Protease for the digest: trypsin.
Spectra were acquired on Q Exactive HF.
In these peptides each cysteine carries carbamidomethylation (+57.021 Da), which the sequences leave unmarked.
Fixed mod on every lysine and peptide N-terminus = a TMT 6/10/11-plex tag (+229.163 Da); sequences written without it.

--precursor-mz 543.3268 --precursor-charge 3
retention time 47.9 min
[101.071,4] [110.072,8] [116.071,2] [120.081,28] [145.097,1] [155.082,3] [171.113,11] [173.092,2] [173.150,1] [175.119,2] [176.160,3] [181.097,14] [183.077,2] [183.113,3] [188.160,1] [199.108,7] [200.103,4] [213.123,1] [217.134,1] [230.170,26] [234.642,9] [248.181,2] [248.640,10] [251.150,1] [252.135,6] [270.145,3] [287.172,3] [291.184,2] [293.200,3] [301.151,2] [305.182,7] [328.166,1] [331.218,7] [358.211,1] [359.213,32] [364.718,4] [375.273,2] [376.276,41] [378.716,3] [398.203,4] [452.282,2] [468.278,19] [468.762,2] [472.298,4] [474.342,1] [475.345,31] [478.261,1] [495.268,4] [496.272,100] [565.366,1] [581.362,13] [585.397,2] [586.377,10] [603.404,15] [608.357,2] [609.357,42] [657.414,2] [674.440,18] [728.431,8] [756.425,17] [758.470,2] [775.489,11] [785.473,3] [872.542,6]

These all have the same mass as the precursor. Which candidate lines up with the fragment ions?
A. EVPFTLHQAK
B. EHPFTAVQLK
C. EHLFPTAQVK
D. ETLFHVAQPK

Candidate C.

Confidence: confident
Fragment assignments: 101.071 imm Q, 110.072 imm H, 120.081 imm F, 145.097 internal-TA-CO, 155.082 internal-TA-H2O, 171.113 internal-PT-CO, 173.092 internal-TA, 181.097 internal-PT-H2O, 199.108 internal-PT, 200.103 internal-AQ, 230.170 tag ion, 248.640 b2^2+, 251.150 internal-HL, 252.135 internal-PTA-H2O, 270.145 internal-PTA, 301.151 internal-TAQ, 305.182 b3^2+, 331.218 a1, 358.211 internal-LFP, 359.213 b1, 376.276 y1, 378.716 b4^2+, 398.203 internal-PTAQ, 468.278 a2, 468.762 b6-H2O^2+, 475.345 y2, 478.261 b2-H2O, 495.268 internal-HLFP, 496.272 b2, 581.362 a3, 585.397 y3-H2O, 586.377 y3-NH3, 603.404 y3, 609.357 b3, 657.414 y4-NH3, 674.440 y4, 728.431 a4, 756.425 b4, 775.489 y5, 872.542 y6